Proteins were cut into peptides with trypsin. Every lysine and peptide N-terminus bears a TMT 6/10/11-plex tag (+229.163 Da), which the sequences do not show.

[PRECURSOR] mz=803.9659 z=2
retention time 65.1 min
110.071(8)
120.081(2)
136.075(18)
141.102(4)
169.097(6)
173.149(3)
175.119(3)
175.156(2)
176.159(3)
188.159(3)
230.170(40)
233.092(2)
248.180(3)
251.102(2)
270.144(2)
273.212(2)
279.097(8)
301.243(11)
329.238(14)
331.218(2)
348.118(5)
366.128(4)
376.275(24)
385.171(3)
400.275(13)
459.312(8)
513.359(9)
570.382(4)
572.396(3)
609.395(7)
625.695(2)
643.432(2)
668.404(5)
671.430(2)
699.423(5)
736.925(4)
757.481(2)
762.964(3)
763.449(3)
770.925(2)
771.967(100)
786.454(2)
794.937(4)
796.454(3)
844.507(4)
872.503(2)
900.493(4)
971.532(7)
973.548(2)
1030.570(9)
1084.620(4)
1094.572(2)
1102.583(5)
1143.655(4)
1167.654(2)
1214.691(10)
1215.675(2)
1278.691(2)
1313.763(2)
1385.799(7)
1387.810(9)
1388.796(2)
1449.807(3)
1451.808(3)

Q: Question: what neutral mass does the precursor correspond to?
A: 1605.917 Da, where the mass equals 2 times (m/z − 1.00728).

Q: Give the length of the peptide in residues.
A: 11 residues long.

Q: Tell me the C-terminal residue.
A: Residue: lysine (K).

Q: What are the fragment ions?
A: p-CH4SO^2 771.967, intact tag 230.170, y1 376.275, b1 329.238, b2 400.275, a1 301.243, y10-CH4SO 1214.691, y8-CH4SO 1030.570, b3 513.359, y2-CH4SO 459.312, b8 971.532, b5 699.423, y6-CH4SO 844.507, y9-CH4SO 1143.655, b9 1084.620, b4 570.382, b7 900.493, y3-CH4SO 572.396, y4-CH4SO 643.432, y10 1278.691, b6 786.454, a7 872.503, a5 671.430, b10-CH4SO 1167.654, y7-CH4SO 973.548, y8 1094.572

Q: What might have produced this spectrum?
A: VALGESNALM[+15.9949]K (0.99)

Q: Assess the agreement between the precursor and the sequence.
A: Compared with the calculated m/z (803.9656), the error amounts to +0.4 ppm.